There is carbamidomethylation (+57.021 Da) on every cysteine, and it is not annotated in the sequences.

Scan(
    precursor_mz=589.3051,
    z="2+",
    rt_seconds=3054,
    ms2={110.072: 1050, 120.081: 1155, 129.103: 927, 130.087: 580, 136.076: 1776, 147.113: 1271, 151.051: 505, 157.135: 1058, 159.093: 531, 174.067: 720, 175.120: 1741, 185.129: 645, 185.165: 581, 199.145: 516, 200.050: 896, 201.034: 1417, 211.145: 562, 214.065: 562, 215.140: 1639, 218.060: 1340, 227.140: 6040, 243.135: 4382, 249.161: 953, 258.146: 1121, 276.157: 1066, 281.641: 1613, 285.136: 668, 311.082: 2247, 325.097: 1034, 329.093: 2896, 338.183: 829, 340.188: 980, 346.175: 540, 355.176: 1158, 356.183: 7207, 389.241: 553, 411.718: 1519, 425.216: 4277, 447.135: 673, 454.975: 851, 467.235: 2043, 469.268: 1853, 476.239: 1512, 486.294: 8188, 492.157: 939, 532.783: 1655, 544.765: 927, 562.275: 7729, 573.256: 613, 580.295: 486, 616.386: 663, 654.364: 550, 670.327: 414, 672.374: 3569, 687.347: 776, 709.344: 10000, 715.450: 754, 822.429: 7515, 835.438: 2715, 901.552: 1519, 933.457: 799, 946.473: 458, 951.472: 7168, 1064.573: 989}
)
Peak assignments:
mz,ion
110.07,Imm-H
120.08,Imm-F
136.08,Imm-Y
175.12,y1
199.15,a2
215.14,int(IE-CO)
227.14,b2
243.14,int(IE)
281.64,y4 2+
285.14,int(FH)
338.18,y2
355.18,y5 2+
356.18,b3
411.72,y6 2+
425.22,y3
467.24,y7-H2O 2+
469.27,b4
476.24,y7 2+
532.78,y8 2+
562.28,y4
580.30,p-H2O 2+
709.34,y5
822.43,y6
933.46,y7-H2O
951.47,y7
Best hit: [+42.0106]-AIELFHSYR
Chance of being right: 0.99
Calculated monoisotopic mass: 1176.5928 Da
Precursor mass error: +2.5 ppm
Backbone bonds with an ion: 8 of 8
Organism: Homo sapiens
Order not shown by the fragments: none

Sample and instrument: The sample was taken from Homo sapiens. Peptides were generated by digestion with trypsin. The fragments were produced by HCD.